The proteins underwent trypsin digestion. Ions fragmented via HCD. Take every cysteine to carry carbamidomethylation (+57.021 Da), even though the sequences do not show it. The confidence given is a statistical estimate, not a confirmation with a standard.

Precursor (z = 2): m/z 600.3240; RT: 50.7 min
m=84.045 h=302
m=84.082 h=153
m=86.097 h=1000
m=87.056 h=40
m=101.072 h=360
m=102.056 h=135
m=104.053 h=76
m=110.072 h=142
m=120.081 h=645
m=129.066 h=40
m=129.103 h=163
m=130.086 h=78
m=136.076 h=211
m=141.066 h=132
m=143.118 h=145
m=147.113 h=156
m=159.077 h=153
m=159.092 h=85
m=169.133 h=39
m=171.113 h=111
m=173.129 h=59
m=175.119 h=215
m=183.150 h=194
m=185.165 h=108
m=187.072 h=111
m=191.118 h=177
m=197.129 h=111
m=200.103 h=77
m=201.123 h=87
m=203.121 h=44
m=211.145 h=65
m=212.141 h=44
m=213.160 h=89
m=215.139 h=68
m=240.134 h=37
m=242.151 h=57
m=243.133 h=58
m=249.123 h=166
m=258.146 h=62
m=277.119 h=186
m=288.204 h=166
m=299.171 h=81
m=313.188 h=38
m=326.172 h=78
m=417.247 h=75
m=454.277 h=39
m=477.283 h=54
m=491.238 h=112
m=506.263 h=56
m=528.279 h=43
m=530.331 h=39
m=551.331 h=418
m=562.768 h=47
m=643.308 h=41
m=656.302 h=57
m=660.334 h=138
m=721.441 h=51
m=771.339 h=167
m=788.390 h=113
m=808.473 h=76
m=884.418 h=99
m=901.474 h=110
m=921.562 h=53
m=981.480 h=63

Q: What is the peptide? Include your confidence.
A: VAQLQNEEIR
Match confidence: secure

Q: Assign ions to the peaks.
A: 84.045 E-H2O immonium, 86.097 L/I immonium, 87.056 N immonium, 101.072 Q immonium, 102.056 E immonium, 143.118 a2, 171.113 b2, 175.119 y1, 288.204 y2, 299.171 b3, 313.188 int(AQL), 417.247 y3, 506.263 y8-H2O 2+, 528.279 y4-H2O, 643.308 y5-NH3, 660.334 y5, 788.390 y6, 901.474 y7

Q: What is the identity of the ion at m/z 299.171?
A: m/z: 299.171 | Ion: b3 | Description: the first 3 residues (VAQ), charge 1+

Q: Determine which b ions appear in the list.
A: b2 and b3.

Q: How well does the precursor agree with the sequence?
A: Theory gives m/z 600.3226; the error is then +2.4 ppm.